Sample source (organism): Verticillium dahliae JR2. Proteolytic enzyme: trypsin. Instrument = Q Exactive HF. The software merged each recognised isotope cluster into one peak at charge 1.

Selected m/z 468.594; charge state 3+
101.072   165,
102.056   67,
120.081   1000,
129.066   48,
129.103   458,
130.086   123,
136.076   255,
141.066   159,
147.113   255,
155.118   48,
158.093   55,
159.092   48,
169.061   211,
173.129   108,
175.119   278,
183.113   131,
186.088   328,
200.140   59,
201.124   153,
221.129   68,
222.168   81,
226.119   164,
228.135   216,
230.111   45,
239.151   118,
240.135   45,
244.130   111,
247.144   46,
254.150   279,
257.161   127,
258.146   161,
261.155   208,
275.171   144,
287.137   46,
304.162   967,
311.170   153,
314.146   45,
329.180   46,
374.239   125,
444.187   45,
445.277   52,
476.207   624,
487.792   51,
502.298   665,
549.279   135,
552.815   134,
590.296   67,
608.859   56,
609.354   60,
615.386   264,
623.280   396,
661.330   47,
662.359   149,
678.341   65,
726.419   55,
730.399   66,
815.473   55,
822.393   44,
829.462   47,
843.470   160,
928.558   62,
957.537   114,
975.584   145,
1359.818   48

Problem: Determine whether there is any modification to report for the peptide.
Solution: No, there is none to report.

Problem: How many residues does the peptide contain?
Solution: Peptide length = 13 residues.

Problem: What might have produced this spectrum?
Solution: VTQFNAQIGAVQK
Probability correct: 0.99

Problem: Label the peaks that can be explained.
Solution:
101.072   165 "imm(Q)",
102.056   67 "unassigned",
120.081   1000 "imm(F)",
129.066   48 "unassigned",
129.103   458 "y1-H2O+",
130.086   123 "y1-NH3+",
136.076   255 "unassigned",
141.066   159 "unassigned",
147.113   255 "y1+",
155.118   48 "unassigned",
158.093   55 "unassigned",
159.092   48 "unassigned",
169.061   211 "unassigned",
173.129   108 "a2+",
175.119   278 "unassigned",
183.113   131 "b2-H2O+",
186.088   328 "unassigned",
200.140   59 "unassigned",
201.124   153 "b2+",
221.129   68 "unassigned",
222.168   81 "unassigned",
226.119   164 "unassigned",
228.135   216 "int. GAV",
230.111   45 "unassigned",
239.151   118 "unassigned",
240.135   45 "unassigned",
244.130   111 "unassigned",
247.144   46 "unassigned",
254.150   279 "unassigned",
257.161   127 "y2-H2O+",
258.146   161 "y2-NH3+",
261.155   208 "unassigned",
275.171   144 "y2+",
287.137   46 "unassigned",
304.162   967 "unassigned",
311.170   153 "b3-H2O+",
314.146   45 "int. NAQ",
329.180   46 "b3+",
374.239   125 "y3+",
444.187   45 "unassigned",
445.277   52 "y4+",
476.207   624 "unassigned",
487.792   51 "unassigned",
502.298   665 "y5+",
549.279   135 "unassigned",
552.815   134 "unassigned",
590.296   67 "b5+",
608.859   56 "unassigned",
609.354   60 "unassigned",
615.386   264 "y6+",
623.280   396 "unassigned",
661.330   47 "b6+",
662.359   149 "unassigned",
678.341   65 "unassigned",
726.419   55 "y7-NH3+",
730.399   66 "unassigned",
815.473   55 "unassigned",
822.393   44 "unassigned",
829.462   47 "unassigned",
843.470   160 "unassigned",
928.558   62 "unassigned",
957.537   114 "unassigned",
975.584   145 "unassigned",
1359.818   48 "unassigned"

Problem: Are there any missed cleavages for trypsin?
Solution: It has none.

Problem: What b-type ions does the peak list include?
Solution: b2, b3, b5 and b6.